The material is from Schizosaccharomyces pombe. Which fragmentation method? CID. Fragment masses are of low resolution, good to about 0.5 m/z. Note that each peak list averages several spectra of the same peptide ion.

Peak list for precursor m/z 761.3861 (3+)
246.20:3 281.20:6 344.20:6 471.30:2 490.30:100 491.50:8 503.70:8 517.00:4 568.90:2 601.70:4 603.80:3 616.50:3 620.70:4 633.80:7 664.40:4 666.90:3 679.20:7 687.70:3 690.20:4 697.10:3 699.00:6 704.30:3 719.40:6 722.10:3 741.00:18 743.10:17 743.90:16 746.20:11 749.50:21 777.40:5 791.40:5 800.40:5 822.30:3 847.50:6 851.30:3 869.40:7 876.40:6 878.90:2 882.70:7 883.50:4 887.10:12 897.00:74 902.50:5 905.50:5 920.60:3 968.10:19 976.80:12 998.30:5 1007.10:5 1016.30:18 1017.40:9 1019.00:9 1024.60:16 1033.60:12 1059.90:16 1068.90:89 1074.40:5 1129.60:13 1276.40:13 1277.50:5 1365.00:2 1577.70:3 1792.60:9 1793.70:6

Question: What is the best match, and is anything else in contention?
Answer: DTISDELLELFTNSDVPFVK, 99%

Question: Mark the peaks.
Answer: 490.30 = y4 | 704.30 = y6 | 791.40 = y7 | 503.70 = y9(2+) | 633.80 = y11(2+) | 976.80 = y17(2+) | 1033.60 = y18(2+) | 1016.30 = b9 | 1129.60 = b10 | 1276.40 = b11 | 847.50 = b15(2+) | 1792.60 = b16 | 897.00 = b16(2+) | 1019.00 = b18(2+) | 1068.90 = b19(2+) | 968.10 = y17-H2O(2+) | 1024.60 = y18-H2O(2+) | 998.30 = b9-H2O | 887.10 = b8 or y8-H2O | 1059.90 = b19-H2O(2+) or b19-NH3(2+) | 1017.40 = b9 13C | 1277.50 = b11 13C | 1793.70 = b16 13C